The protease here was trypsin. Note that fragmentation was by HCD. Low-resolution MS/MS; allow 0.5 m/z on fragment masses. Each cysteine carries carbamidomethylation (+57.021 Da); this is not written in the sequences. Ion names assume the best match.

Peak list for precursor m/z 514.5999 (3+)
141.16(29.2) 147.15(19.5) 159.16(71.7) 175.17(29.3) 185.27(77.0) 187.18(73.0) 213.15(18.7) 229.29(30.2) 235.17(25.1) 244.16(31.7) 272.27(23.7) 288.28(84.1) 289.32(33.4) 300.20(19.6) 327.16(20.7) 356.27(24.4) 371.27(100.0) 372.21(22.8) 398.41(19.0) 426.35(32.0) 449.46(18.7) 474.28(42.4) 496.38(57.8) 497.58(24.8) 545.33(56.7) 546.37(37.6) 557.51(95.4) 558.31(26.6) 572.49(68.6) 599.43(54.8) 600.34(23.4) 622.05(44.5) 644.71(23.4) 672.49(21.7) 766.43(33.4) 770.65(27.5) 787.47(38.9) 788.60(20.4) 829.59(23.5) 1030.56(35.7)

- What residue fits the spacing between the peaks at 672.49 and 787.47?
  The gap is 114.98, which matches aspartate (D), residue mass 115.03.

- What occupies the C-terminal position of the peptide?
  The residue is lysine (K).

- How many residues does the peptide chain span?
  Residue count: 13.

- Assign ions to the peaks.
  147.15 = y1+ | 159.16 = a2+ | 187.18 = b2+ | 272.27 = a3+ | 300.20 = b3+ | 449.46 = y7-H2O++ | 572.49 = y9++ | 622.05 = y10++ | 672.49 = y5+ | 787.47 = y6+ | 788.60 = y6+ isotope | 1030.56 = y8+

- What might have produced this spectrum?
  GELVLDKDQFSYK, 0.99

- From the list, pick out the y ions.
  y1, y5, y6, y8, y9 and y10.

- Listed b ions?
  b2 and b3.